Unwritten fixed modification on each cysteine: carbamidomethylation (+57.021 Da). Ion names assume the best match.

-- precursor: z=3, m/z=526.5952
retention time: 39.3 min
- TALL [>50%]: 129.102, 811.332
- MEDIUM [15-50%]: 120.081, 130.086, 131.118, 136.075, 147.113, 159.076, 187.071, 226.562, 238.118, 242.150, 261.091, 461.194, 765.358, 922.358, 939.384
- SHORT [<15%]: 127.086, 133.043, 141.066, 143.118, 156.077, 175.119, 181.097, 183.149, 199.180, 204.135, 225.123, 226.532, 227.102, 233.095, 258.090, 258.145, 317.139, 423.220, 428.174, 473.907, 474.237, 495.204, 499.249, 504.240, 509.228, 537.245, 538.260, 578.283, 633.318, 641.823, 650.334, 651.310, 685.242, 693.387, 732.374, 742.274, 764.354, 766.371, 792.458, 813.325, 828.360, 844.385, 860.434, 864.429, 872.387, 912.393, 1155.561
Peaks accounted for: 120.081 (immonium F), 129.102 (y1-H2O), 130.086 (y1-NH3), 141.066 (b2-H2O), 147.113 (y1), 159.076 (b2), 258.145 (y2-H2O), 423.220 (y3), 473.907 (y11+++), 538.260 (y4), 578.283 (b10++), 633.318 (y10-NH3++), 641.823 (y10++), 1155.561 (b10)
Peptide matches:
* TGHQFRIEADFEK, 90%
PTMs: none; Molecular formula: C70H104N20O22; Mass error: +0.2 ppm; Matched intensity: 25%; Backbone bonds with an ion: 5 of 12; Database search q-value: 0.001; Taxon: Fervidobacterium pennivorans; Residues the ladder does not order: T1-G2, Q4-A9, F11-E12

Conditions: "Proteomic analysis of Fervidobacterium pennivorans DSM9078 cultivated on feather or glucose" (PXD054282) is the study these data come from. Species sampled: Fervidobacterium pennivorans DSM 9078. Conditions of this sample: strain: DSM 9078; genome: CP003260. The enzyme used for digestion was trypsin. MS instrument: Orbitrap Exploris 480.